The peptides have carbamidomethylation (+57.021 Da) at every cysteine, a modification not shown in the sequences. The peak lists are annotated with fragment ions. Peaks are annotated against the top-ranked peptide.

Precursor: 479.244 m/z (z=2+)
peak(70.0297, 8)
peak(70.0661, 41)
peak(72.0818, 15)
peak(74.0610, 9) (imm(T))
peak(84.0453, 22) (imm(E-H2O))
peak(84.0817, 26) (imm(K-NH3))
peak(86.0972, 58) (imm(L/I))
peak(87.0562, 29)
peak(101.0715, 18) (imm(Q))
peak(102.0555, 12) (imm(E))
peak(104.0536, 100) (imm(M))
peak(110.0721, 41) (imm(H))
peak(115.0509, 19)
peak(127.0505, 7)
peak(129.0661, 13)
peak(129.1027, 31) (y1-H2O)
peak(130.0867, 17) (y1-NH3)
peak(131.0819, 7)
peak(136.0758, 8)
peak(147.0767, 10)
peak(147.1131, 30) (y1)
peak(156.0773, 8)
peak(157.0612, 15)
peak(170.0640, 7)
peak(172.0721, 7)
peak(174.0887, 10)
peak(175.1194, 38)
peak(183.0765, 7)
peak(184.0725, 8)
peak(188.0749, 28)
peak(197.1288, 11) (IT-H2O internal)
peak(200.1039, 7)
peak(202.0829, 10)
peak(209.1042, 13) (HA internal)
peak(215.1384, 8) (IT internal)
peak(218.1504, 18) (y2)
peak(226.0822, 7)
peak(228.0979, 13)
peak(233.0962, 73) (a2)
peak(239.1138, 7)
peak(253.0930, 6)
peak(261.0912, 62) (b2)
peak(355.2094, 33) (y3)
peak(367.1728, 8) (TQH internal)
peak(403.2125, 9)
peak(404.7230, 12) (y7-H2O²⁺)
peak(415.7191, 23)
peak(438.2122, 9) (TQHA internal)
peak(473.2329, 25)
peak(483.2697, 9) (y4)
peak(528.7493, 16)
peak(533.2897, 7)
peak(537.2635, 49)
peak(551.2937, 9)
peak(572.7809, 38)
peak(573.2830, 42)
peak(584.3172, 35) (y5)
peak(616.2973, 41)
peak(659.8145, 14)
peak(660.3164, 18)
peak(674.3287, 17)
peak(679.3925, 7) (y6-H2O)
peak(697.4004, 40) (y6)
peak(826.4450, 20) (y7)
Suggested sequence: MEITQHAK, probability 99%
Molecular formula: C40H68N12O13S; Share of listed intensity explained: 53%; Cleavages seen: 7 of 7; Observed mass: 956.473 Da

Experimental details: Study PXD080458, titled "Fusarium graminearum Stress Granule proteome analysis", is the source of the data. The specimen is from Fusarium graminearum. Experimental condition: extract: stress granule-enriched fraction. Protease: trypsin. Note that the instrument was Q Exactive.